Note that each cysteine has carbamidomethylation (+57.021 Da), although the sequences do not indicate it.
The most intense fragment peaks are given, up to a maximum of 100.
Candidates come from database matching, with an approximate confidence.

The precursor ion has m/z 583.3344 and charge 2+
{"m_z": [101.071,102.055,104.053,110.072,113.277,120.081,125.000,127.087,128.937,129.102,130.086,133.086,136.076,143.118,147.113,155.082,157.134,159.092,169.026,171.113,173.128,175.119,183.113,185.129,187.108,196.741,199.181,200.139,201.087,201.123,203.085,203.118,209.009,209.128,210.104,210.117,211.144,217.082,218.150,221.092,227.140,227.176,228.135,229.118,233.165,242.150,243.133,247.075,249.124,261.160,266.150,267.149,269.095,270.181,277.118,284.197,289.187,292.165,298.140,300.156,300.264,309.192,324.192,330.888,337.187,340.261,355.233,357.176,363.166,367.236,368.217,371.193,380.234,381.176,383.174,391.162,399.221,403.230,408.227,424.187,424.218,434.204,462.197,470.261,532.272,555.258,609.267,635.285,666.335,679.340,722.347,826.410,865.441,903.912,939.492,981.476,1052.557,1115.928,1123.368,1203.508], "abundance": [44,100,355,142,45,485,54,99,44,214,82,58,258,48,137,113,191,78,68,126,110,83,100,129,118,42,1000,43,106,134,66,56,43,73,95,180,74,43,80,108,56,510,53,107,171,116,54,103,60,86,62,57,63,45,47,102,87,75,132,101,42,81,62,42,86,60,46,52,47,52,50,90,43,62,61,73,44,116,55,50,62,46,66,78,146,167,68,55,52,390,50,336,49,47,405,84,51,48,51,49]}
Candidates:
1. LILFFENAAK [99%]
Modified residues: none
Elemental formula: C57H88N12O14
Theoretical neutral mass: 1164.6543 Da
Observed mass: 1164.654 Da
Residues the ladder does not order: none
Peaks accounted for:
* 147.113 = y1
* 218.150 = y2
* 289.187 = y3
* 403.230 = y4
* 532.272 = y5
* 679.340 = y6
* 826.410 = y7
* 939.492 = y8
* 227.176 = b2
* 340.261 = b3
* 129.102 = y1-H2O
* 130.086 = y1-NH3
* 200.139 = y2-H2O
* 201.123 = y2-NH3
* 199.181 = a2
* 391.162 = int(FEN)
* 408.227 = int(LFF)
* 424.187 = int(FFE)
* 462.197 = int(FENA)
* 102.055 = immonium E
* 120.081 = immonium F

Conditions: The digesting enzyme was trypsin. Data were collected on Q Exactive HF.